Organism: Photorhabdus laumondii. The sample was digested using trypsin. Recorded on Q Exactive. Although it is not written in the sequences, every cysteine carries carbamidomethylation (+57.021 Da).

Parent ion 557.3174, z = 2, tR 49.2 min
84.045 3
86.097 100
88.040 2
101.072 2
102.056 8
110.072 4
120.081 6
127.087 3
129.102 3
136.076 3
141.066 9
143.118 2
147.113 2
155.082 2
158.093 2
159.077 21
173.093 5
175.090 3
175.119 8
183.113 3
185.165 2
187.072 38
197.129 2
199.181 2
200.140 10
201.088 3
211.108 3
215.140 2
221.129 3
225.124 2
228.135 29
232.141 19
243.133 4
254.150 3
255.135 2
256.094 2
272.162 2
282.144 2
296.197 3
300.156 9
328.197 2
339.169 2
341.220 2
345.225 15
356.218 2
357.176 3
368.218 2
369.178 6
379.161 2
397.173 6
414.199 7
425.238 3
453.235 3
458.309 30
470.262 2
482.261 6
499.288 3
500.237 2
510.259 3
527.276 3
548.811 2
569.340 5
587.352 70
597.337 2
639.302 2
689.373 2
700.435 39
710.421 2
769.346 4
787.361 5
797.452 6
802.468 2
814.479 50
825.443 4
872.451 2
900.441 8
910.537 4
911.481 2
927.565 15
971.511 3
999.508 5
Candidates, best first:
1. GELNIELLGR - 99%
Modifications: none | Elemental formula: C48H84N14O16 | Calculated monoisotopic mass: 1112.6190 Da | Share of listed intensity explained: 79% | Bonds covered: 8 of 9 | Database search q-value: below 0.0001 | Observed mass: 1112.620 Da | Order not fixed by the main ion series: G1-E2
Identified fragments: immonium E-H2O (84.045) | immonium L/I (86.097) | immonium E (102.056) | y1-NH3 (158.093) | a2 (159.077) | y1 (175.119) | b2 (187.072) | int LN-CO (200.140) | int EL-CO (215.140) | int EL-H2O (225.124) | int LN (228.135) | y2 (232.141) | int EL (243.133) | a3 (272.162) | b3-H2O (282.144) | b3 (300.156) | y3-NH3 (328.197) | int ELN-H2O (339.169) | int LNI (341.220) | y3 (345.225) | int IEL (356.218) | int ELN (357.176) | b4-NH3 (397.173) | b4 (414.199) | y4 (458.309) | int ELNI (470.262) | b5-NH3 (510.259) | y5-H2O (569.340) | y5 (587.352) | b6-NH3 (639.302) | y6 (700.435) | y7-NH3 (797.452) | y7 (814.479) | y8-NH3 (910.537) | y8 (927.565)